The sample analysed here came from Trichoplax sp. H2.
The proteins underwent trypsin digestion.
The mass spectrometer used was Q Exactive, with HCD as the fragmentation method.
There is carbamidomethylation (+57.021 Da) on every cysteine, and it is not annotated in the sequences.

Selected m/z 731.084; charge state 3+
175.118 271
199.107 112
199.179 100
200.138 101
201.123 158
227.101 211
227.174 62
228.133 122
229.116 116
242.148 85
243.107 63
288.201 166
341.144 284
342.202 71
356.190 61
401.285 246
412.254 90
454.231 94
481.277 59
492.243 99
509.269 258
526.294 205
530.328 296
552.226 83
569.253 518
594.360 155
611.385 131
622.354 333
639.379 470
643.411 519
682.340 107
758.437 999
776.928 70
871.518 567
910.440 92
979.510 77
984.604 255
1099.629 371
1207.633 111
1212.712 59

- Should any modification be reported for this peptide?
  No reportable modification.

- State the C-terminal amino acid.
  The residue is arginine (R).

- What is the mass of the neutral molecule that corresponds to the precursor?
  The value is 2190.230 Da, the product of (m/z − 1.00728) and 3.

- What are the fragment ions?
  [(175.12, "y1"), (199.11, "int PE-CO"), (199.18, "int LL-CO"), (200.14, "int NI-CO"), (201.12, "int LD-CO"), (227.10, "int PE"), (227.17, "int LL"), (228.13, "int NI"), (229.12, "int LD"), (242.15, "int LQ"), (243.11, "int QN"), (288.20, "y2"), (341.14, "int PEN"), (342.20, "int LDL"), (356.19, "int LQN"), (401.29, "y3"), (412.25, "b4"), (454.23, "int NIPE"), (509.27, "b5-NH3"), (526.29, "b5"), (530.33, "y4"), (569.25, "int PENLD"), (611.39, "a6"), (622.35, "b6-NH3"), (639.38, "b6"), (643.41, "y5"), (682.34, "int PENLDL"), (758.44, "y6"), (776.93, "y13++"), (871.52, "y7"), (979.51, "b9"), (984.60, "y8"), (1099.63, "y9"), (1207.63, "b11"), (1212.71, "y10")]

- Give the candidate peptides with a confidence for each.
  LGLQNIPENLDLLDLELLR (99%)

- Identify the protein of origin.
  polynucleotide adenylyltransferase (TRIADDRAFT_30173, B3S6L9, Trichoplax adhaerens), residues 139 to 157.